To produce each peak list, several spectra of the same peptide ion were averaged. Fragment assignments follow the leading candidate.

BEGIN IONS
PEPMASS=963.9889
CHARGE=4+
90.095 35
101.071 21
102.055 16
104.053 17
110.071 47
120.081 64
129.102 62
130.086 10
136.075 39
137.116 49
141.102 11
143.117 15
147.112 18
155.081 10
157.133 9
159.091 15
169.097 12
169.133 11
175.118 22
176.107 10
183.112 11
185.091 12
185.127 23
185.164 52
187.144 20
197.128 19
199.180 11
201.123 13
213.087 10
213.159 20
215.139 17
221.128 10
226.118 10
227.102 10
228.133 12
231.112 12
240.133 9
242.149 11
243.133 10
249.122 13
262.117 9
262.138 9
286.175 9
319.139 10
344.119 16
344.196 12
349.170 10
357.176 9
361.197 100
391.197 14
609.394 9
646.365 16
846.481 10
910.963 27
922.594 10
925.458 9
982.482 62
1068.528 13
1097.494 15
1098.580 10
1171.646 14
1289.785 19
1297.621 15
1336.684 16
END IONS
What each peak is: 175.118: y1+ +R, 361.197: y2+ +W, 925.458: y7+, 982.482: y8+ +G, 1297.621: y11+ +TVD, 1068.528: y19++, 213.159: b2+ +VI, 185.164: a2+, 319.139: internal-NFG, 344.119: internal-NDN, 101.071: imm. Q, 102.055: imm. E, 104.053: imm. M, 110.071: imm. H, 120.081: imm. F, 159.091: imm. W
Best match: VINDNFGIIEGLMTTVHATTATQKTVDGPSHKDWR 60%

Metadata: organism=Escherichia coli. Peptide fragmentation: HCD.